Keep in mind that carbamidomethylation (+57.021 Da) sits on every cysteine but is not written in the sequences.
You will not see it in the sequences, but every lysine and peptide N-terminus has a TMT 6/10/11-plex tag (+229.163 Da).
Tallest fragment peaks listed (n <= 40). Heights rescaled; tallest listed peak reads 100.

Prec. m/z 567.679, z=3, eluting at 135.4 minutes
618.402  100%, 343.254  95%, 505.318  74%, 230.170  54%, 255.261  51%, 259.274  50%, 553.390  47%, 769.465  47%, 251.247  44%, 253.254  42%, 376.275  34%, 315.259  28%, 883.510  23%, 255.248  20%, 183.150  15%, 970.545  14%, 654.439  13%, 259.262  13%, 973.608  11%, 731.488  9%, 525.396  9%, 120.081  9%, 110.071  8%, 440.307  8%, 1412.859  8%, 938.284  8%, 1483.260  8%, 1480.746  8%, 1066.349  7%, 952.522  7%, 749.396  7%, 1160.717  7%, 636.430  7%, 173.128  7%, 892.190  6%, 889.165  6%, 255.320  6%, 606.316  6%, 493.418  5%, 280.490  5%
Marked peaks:
- 230.17: whole tag
- 315.26: a1
- 343.25: b1
- 376.28: y1
- 440.31: b2
- 505.32: y2
- 525.40: a3
- 553.39: b3
- 618.40: y3
- 636.43: b4-H2O
- 654.44: b4
- 731.49: y4
- 769.47: b5
- 883.51: b6
- 952.52: b7-H2O
- 970.55: b7
Proposed sequence: IPLTDNSIIEK
Est. probability: 0.99
PTMs: only the fixed ones
Calculated monoisotopic mass: 1700.0126 Da
Share of listed intensity explained: 62%
Cleavages seen: 10 of 10
From protein: Large ribosomal subunit protein uL30 (MGAL_10B033177, A0A8B6E6I0)
Residues: 175-185
Observed mass: 1700.015 Da
Order taken from the database: none

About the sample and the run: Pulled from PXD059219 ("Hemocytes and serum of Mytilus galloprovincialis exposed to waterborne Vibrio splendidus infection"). Material from Mytilus galloprovincialis was analysed. Conditions of this sample: run type: fraction series; material: hemocytes; tmt mix: 5 control and 5 Vibrio splendidus infected pools; fraction: high pH fraction 5. The digestion used trypsin. MS used: LTQ Orbitrap Elite.